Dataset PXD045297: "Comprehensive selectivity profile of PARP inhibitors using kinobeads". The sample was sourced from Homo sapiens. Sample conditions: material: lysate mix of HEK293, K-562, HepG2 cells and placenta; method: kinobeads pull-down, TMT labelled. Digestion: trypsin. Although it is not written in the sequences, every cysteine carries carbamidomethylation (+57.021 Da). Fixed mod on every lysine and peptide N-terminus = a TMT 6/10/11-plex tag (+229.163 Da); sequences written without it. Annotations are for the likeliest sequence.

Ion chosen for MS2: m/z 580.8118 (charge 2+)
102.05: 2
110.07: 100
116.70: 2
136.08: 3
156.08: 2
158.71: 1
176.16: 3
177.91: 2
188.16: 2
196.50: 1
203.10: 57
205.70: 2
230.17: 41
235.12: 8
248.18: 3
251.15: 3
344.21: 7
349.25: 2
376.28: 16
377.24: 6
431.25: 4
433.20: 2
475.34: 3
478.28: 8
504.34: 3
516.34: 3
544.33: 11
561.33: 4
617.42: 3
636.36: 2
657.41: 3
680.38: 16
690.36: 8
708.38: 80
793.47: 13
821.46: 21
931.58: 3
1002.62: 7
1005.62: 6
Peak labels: imm E (102.05) | imm H (110.07) | y2 (203.10) | whole tag (230.17) | int(HP) (235.12) | int(IH) (251.15) | a1 (349.25) | b1 (377.24) | b2 (478.28) | b3-H2O (561.33) | a4 (680.38) | b4-H2O (690.36) | b4 (708.38) | a5 (793.47) | b5 (821.46)
Peptide call: FTTEIHPS [probable, 95%]
Calculated monoisotopic mass: 1159.6076 Da
Precursor error: +1.2 ppm
Intensity explained: 80%
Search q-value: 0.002
Protein's organism: Homo sapiens
Measured neutral mass: 1159.609 Da
Specificity: one end was not made by the enzyme
Order not shown by the fragments: T3-E4, P7-S8